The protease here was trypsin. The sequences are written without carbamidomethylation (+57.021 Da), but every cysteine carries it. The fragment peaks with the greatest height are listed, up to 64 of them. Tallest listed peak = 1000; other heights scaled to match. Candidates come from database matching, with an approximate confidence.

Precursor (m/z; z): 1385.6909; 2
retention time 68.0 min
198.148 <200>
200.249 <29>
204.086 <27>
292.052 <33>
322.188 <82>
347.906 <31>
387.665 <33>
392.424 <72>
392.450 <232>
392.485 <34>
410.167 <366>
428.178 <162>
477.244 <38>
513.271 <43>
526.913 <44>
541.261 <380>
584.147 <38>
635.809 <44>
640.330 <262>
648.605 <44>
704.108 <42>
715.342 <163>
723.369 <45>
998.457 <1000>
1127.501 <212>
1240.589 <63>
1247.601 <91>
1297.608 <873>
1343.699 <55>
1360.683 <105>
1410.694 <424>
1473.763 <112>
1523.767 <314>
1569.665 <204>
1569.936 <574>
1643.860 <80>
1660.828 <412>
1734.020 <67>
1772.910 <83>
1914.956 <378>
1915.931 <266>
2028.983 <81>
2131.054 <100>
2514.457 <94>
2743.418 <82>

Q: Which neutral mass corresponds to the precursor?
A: 2769.367 Da, which is the difference m/z − 1.00728 multiplied by 2.

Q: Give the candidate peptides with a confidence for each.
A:
#1 [-17.0265]-QATSGLVTNPSAHLIGLEPGETYEFR	99%

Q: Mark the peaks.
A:
322.188: y2 +FR
715.342: y5 +TYE
998.457: y8 +PGE
1127.501: y9 +E
1240.589: y10 +L
1297.608: y11 +G
1410.694: y12 +I
1523.767: y13 +L
1660.828: y14 +H
1915.931: y17 +PSA
2131.054: y19 +TN
428.178: b5
541.261: b6 +L
640.330: b7 +V
1247.601: b13
1360.683: b14 +L
1473.763: b15 +I
1643.860: b17 +GL
1772.910: b18 +E
410.167: b5-H2O
723.369: b8-H2O